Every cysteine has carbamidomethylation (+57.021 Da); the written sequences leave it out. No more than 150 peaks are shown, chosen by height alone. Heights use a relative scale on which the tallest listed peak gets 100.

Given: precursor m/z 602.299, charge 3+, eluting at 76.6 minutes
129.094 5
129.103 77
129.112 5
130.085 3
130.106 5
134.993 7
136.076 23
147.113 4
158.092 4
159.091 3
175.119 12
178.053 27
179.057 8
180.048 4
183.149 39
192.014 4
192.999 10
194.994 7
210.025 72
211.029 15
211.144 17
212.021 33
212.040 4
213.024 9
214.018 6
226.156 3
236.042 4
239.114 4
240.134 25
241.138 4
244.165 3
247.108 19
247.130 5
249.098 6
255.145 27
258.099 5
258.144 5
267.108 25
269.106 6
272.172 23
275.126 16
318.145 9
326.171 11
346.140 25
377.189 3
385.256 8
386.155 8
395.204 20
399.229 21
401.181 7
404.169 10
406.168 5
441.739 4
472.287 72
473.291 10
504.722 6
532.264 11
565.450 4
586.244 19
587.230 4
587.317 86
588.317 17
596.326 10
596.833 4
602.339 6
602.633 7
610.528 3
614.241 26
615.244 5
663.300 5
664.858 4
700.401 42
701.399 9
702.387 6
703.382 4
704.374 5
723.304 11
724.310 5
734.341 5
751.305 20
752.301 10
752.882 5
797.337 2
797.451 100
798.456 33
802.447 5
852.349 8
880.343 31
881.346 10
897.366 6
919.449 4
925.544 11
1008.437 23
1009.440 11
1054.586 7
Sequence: [-17.0265]-QYAMHHEKPLDSLPR
Match probability: 0.99
Modified residues: cyclisation to pyroglutamate on the N-terminus | Molecular formula: C80H121N23O23S | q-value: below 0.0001 | Source protein: Pentacotripeptide-repeat region of PRORP domain-containing protein (LtaPh_2904451, A0A640KL19) | Position in protein: 73-87 | Observed mass: 1803.875 Da | Order not fixed by the main ion series: Q1-A3
Ion assignments:
ion	m/z
imm(R)	129.112
imm(Y)	136.076
y1-NH3	158.092
y1	175.119
internal PL-CO	183.149
internal PL	211.144
internal KP	226.156
internal HE-CO	239.114
internal EK-H2O	240.134
internal EK-H2O M+1	241.138
a2	247.108
internal HH-CO	247.130
internal HE-H2O	249.098
y2-NH3	255.145
internal EK	258.144
internal HE	267.108
internal MH	269.106
y2	272.172
internal HH	275.126
a3	318.145
internal PLD	326.171
b3	346.140
y3	385.256
internal HHE-H2O	386.155
internal HEK	395.204
y7 2+	399.229
internal HHE	404.169
internal MHH	406.168
y4	472.287
y4 M+1	473.291
b8 2+	504.722
internal HHEK	532.264
a5	586.244
y5	587.317
y5 M+1	588.317
y10 2+	596.326
b5	614.241
b5 M+1	615.244
y11 2+	664.858
y6	700.401
y6 M+1	701.399
a6	723.304
a6 M+1	724.310
b6	751.305
y7	797.451
y7 M+1	798.456
a7	852.349
b7	880.343
b7 M+1	881.346
y8	925.544
b8	1008.437
b8 M+1	1009.440
y9	1054.586

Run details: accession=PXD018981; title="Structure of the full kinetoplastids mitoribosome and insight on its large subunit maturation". The study covers Leishmania tarentolae and Trypanosoma cruzi cruzi. Cryo-EM study of mitoribosomes purified from the kinetoplastid parasites Leishmania tarentolae and Trypanosoma cruzi. Proteomics of the purified mitoribosome samples identifies their protein composition. The two species are analysed separately, without a treatment comparison. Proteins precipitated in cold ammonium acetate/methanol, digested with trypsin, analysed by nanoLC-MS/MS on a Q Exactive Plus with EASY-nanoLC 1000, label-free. Enzyme used for proteolysis: trypsin. The method of fragmentation was HCD.